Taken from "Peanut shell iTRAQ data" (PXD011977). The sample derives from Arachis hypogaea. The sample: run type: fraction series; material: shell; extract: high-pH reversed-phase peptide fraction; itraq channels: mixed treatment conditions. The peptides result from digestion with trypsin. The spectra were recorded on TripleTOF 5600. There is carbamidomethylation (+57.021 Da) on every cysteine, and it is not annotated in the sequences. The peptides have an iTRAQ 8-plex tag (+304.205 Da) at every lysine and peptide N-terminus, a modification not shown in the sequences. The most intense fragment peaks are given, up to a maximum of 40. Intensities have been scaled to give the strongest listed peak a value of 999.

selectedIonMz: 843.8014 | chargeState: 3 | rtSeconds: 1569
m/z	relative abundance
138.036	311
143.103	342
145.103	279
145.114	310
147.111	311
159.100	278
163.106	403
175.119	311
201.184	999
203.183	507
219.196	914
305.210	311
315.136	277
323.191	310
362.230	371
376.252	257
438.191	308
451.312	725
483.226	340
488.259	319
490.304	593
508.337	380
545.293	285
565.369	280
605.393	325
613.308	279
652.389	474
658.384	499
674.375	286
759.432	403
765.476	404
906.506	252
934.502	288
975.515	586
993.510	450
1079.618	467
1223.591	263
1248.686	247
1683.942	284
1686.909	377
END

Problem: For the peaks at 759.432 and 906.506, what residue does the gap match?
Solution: Subtraction gives 147.074, which matches the residue mass of phenylalanine (F) (147.068).

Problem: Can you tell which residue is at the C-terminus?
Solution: That is lysine (K).

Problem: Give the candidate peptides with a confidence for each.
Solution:
#1 GQPATFSIAATTGQELSGGK - 99%

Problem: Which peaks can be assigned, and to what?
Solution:
| m/z | ion |
|---|---|
| 305.21 | intact tag |
| 362.23 | b1 |
| 451.31 | y1 |
| 508.34 | y2 |
| 565.37 | y3 |
| 652.39 | y4 |
| 658.38 | b4 |
| 759.43 | b5 |
| 765.48 | y5 |
| 906.51 | b6 |
| 975.52 | b7-18 |
| 1079.62 | y8 |
| 1248.69 | b10 |

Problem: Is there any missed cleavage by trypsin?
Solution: No site was missed.

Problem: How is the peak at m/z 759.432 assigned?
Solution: Ion b5 is the peak at m/z 759.432: the first 5 residues (GQPAT), charge 1+.

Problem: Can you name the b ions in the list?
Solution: b1, b4, b5, b6 and b10.